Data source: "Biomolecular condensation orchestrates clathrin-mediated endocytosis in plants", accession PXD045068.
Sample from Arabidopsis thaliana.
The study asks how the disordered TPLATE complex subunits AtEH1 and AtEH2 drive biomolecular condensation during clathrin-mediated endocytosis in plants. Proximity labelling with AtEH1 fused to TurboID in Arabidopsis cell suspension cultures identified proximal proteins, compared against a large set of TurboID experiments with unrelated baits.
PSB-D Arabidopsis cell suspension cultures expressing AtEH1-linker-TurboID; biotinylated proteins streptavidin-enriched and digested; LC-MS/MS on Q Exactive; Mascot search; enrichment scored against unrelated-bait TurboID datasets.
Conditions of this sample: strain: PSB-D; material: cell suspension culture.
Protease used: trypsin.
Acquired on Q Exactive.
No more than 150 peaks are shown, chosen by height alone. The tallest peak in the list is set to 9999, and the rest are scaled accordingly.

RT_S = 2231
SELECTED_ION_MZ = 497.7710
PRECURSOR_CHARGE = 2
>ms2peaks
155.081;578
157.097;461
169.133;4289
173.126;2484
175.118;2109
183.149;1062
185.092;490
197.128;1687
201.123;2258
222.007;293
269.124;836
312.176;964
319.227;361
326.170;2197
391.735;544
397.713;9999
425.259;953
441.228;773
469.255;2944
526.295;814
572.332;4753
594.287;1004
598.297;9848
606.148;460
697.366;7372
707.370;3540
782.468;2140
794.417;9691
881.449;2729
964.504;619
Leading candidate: ISPVEFFR 99%
Modified residues: none; Molecular formula: C48H71N11O12; Theoretical neutral mass: 993.5284 Da; Bond coverage: 6 of 7; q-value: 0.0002; Stretches of unproven order: none
Peak labels: 175.118 -> y1 +R; 469.255 -> y3 +FF; 598.297 -> y4 +E; 697.366 -> y5 +V; 794.417 -> y6 +P; 397.713 -> y6 2+; 881.449 -> y7 +S; 441.228 -> y7 2+; 201.123 -> b2 +IS; 173.126 -> a2; 157.097 -> int SP-CO; 169.133 -> int PV-CO; 185.092 -> int SP; 197.128 -> int PV; 326.170 -> int PVE
Looks chimeric with: LPLDPGNPLFLHR/3 at m/z 496.95, with 312.176 -> y2; 425.259 -> y3; 572.332 -> y4; 707.370 -> b7; 782.468 -> y6